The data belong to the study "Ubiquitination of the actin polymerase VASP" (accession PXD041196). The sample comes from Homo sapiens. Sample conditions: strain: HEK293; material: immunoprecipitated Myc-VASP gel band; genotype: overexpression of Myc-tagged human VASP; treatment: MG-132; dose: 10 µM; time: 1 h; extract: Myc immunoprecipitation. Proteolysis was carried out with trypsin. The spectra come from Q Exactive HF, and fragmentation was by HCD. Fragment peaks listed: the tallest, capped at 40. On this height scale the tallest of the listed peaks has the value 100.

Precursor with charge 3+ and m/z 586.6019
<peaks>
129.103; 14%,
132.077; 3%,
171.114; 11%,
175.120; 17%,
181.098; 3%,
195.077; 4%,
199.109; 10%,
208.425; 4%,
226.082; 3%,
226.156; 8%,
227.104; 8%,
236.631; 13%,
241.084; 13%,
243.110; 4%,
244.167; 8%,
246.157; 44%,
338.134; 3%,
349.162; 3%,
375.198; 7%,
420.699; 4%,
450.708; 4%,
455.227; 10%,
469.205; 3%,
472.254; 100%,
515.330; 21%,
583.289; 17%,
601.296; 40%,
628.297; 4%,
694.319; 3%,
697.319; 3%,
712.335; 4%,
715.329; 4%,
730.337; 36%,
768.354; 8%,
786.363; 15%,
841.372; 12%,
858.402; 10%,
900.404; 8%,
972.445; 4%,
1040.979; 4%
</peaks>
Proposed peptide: TPK[Carbamidomethyl]DESANQEEPEAR [doubtful, 30%] / TPKDE[Carbamidomethyl]SANQEEPEAR [doubtful, 25%] / TPKD[Carbamidomethyl]ESANQEEPEAR [doubtful, 15%]
The doubt is over which residue is modified.
Measured neutral mass: 1756.784 Da
Identified fragments, assuming the first:
| m/z | ion |
|---|---|
| 171.11 | a2 |
| 175.12 | y1 |
| 181.10 | b2-H2O |
| 199.11 | b2 |
| 227.10 | internal-EP |
| 236.63 | y4²⁺ |
| 243.11 | internal-NQ |
| 246.16 | y2 |
| 349.16 | b6-H2O²⁺ |
| 375.20 | y3 |
| 420.70 | y7-H2O²⁺ |
| 450.71 | b8²⁺ |
| 455.23 | y4-NH3 |
| 472.25 | y4 |
| 583.29 | y5-H2O |
| 601.30 | y5 |
| 628.30 | b5 |
| 697.32 | b6-H2O |
| 712.34 | y6-H2O |
| 715.33 | b6 |
| 730.34 | y6 |
| 768.35 | b7-H2O |
| 786.36 | b7 |
| 841.37 | y7-NH3 |
| 858.40 | y7 |
| 900.40 | b8 |
| 972.45 | y8 |